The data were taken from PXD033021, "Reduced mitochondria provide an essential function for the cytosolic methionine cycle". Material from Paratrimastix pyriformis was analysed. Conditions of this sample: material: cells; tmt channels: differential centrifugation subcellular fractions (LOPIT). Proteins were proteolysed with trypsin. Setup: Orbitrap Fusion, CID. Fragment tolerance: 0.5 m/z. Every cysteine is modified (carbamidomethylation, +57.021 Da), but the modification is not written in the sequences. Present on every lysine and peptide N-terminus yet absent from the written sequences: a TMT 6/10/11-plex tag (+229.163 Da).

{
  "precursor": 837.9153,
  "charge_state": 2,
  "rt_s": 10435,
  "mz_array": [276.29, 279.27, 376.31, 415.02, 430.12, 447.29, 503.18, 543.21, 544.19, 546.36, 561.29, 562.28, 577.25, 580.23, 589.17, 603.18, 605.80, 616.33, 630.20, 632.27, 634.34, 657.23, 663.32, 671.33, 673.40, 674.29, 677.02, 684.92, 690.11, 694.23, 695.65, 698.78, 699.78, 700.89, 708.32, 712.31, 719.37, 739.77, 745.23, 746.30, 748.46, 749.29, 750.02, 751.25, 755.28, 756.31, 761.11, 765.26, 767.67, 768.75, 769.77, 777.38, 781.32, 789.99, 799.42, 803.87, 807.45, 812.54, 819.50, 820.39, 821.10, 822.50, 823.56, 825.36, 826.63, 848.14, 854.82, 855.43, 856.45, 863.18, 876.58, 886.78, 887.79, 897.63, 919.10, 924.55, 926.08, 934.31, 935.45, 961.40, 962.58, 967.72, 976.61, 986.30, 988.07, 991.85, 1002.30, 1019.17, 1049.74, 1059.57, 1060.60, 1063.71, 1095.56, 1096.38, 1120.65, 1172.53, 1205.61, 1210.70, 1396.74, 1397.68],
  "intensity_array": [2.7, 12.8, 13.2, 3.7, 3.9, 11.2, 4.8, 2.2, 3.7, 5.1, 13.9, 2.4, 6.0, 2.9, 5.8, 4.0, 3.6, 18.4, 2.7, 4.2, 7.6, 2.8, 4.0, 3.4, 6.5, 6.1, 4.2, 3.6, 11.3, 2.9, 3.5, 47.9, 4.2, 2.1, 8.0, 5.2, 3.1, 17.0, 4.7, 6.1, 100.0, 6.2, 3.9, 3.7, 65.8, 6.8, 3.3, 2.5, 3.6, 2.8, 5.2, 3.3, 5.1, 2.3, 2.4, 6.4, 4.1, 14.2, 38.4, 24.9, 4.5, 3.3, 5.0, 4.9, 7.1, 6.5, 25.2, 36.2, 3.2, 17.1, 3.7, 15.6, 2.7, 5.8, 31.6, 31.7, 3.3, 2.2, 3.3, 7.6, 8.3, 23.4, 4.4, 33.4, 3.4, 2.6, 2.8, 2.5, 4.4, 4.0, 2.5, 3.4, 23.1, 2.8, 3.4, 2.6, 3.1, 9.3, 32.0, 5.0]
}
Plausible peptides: {"TGDLGFFQDGELF": 0.99}
Chemical formula: C75[13C]4H112N15[15N]O24
Calculated mass: 1673.8140 Da
Backbone bonds with an ion: 8 of 12
Measured neutral mass: 1673.816 Da
Cleavage: one end was not made by the enzyme
Interpreted peaks: y7 (855.43); b11 (1396.74); b7 (967.72); b8 (1095.56); b4 (616.33); y2 (279.27); y4-H2O (447.29); b9 (1210.70); y6 (708.32); b5 (673.40); b11 13C (1397.68); b3 (503.18); y9 (1059.57); y7 13C (856.45); y5 (580.23); b8 13C (1096.38); y10 (1172.53); y9 13C (1060.60)